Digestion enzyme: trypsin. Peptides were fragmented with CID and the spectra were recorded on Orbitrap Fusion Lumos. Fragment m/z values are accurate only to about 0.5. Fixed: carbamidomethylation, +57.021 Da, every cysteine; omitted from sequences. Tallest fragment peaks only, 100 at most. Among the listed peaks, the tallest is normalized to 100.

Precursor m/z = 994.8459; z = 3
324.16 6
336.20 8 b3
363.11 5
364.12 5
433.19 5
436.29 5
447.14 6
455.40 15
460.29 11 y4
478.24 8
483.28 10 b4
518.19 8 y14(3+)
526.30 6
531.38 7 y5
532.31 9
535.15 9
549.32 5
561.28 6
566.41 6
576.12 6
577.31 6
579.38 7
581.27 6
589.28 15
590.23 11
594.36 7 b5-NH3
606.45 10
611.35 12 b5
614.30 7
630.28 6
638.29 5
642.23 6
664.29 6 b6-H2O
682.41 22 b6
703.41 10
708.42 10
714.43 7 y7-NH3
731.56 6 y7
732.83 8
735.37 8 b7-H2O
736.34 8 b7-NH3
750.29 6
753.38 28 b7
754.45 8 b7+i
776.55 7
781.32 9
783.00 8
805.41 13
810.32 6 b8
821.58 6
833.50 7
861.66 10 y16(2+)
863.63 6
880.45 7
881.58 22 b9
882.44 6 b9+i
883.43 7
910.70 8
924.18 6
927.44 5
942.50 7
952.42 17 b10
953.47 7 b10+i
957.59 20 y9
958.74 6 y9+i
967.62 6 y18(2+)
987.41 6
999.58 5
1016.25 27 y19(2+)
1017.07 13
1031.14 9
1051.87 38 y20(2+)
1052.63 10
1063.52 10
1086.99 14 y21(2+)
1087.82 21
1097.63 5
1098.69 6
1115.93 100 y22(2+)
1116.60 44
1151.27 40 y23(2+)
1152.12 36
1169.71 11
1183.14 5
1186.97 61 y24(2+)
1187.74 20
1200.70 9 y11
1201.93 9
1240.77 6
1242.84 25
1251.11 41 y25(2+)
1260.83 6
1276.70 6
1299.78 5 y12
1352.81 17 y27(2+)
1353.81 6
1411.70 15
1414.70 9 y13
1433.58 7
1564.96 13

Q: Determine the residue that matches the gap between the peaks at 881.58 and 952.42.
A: Subtraction gives 70.84, which matches the residue mass of alanine (A) (71.04).

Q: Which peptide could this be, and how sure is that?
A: MFGFQAAGAAPLVLGHDVENPETVATAIR
Certainty: confident

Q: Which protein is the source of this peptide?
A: Threonine synthase (H641_02028, U1FE72), residues 216 to 244; the same sequence is also encoded elsewhere (other genes: 1).

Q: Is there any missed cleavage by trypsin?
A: Count: 0.

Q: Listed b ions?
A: b3, b4, b5, b6, b7, b8, b9 and b10.